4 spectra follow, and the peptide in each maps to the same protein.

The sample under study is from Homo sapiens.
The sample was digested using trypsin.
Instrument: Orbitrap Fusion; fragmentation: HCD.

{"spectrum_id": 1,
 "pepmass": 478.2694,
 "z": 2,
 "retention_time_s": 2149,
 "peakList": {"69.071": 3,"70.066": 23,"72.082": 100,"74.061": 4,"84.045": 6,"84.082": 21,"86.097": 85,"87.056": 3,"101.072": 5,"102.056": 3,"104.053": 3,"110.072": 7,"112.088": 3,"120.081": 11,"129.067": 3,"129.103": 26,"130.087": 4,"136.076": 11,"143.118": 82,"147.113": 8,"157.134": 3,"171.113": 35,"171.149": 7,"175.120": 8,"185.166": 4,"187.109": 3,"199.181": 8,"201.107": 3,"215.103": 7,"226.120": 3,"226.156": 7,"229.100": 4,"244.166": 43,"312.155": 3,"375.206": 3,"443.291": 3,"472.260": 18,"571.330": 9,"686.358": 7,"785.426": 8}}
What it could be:
1. AVVDVPMPK - very high
Assigned peaks:
mz,ion
147.11,y1+
244.17,y2+
375.21,y3+
472.26,y4+
571.33,y5+
686.36,y6+
785.43,y7+
171.11,b2+
129.10,y1-H2O+
130.09,y1-NH3+
226.16,y2-H2O+
143.12,a2+
187.11,int VD-CO
201.11,int PM-CO
215.10,int VD
229.10,int PM
312.16,int DVP
70.07,P immonium
72.08,V immonium
84.08,K-NH3 immonium
104.05,M immonium

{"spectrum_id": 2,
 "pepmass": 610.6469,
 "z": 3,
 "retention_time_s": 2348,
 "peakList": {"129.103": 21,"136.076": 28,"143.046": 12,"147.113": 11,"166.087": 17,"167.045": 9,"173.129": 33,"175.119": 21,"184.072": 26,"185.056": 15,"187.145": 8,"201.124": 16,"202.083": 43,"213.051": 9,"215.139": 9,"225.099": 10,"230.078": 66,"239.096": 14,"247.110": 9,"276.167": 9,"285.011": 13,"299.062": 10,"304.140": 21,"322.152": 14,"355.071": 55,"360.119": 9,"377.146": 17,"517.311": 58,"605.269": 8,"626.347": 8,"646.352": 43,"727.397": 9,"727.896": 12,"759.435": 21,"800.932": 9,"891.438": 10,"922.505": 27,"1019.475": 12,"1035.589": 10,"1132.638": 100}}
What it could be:
1. NDFPSHPLYLEGALTR - very high
Assigned peaks:
mz,ion
175.12,y1+
276.17,y2+
517.31,y5+
646.35,y6+
759.44,y7+
922.51,y8+
1035.59,y9+
1132.64,y10+
727.40,y13++
800.93,y14++
230.08,b2+
377.15,b3+
626.35,y11-H2O++
213.05,b2-NH3+
360.12,b3-NH3+
202.08,a2+
187.15,int LT-CO
215.14,int LT
225.10,int SH
304.14,int PSH-H2O
322.15,int PSH
136.08,Y immonium
727.90,y13++ M+1

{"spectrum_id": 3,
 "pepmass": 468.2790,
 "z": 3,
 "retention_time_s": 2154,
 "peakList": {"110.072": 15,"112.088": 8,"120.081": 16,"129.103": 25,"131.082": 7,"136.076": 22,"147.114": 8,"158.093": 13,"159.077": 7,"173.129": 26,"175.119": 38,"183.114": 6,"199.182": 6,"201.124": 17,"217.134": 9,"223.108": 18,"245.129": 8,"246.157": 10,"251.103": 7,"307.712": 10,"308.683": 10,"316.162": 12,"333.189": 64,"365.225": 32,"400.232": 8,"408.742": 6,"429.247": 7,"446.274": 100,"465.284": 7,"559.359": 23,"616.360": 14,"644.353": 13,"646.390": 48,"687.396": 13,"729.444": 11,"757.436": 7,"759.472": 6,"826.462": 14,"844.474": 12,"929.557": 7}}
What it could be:
1. DKRPFLSIISAR - very high
Assigned peaks:
mz,ion
175.12,y1+
246.16,y2+
333.19,y3+
446.27,y4+
559.36,y5+
646.39,y6+
759.47,y7+
400.23,b3+
644.35,b5+
757.44,b6+
844.47,b7+
158.09,y1-NH3+
316.16,y3-NH3+
429.25,y4-NH3+
826.46,b7-H2O+
616.36,a5+
729.44,a6+
131.08,int SA-CO
159.08,int SA
173.13,int LS-CO
183.11,int LS-H2O
201.12,int LS
217.13,int PF-CO
245.13,int PF
112.09,R-NH3 immonium
120.08,F immonium

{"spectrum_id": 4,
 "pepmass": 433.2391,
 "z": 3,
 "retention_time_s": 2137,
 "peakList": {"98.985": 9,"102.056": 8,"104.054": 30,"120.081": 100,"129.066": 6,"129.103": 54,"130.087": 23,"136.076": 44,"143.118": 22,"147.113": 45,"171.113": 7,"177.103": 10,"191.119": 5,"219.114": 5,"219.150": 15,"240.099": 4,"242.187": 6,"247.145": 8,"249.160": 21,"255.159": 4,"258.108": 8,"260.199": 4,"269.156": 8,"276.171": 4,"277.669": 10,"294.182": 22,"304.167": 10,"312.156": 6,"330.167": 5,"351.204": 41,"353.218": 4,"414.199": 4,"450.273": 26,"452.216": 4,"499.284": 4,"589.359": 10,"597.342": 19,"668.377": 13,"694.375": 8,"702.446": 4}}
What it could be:
1. LKEQMAFVGFK - very high
Assigned peaks:
mz,ion
147.11,y1+
294.18,y2+
351.20,y3+
450.27,y4+
597.34,y5+
668.38,y6+
242.19,b2+
499.28,b4+
129.10,y1-H2O+
130.09,y1-NH3+
276.17,y2-H2O+
353.22,b3-H2O+
191.12,int AF-CO
219.11,int AF
219.15,int FV-CO
240.10,int EQ-H2O
247.15,int FV
258.11,int EQ
304.17,int FVG
102.06,E immonium
104.05,M immonium
120.08,F immonium

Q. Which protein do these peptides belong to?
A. Cell migration-inducing and hyaluronan-binding protein (CEMIP, Q8WUJ3).

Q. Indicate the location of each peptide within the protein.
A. DKRPFLSIISAR (752-763), NDFPSHPLYLEGALTR (1021-1036), AVVDVPMPK (1189-1197), LKEQMAFVGFK (1318-1328).

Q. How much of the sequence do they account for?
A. The covered part amounts to 48 of 1361 residues (4%).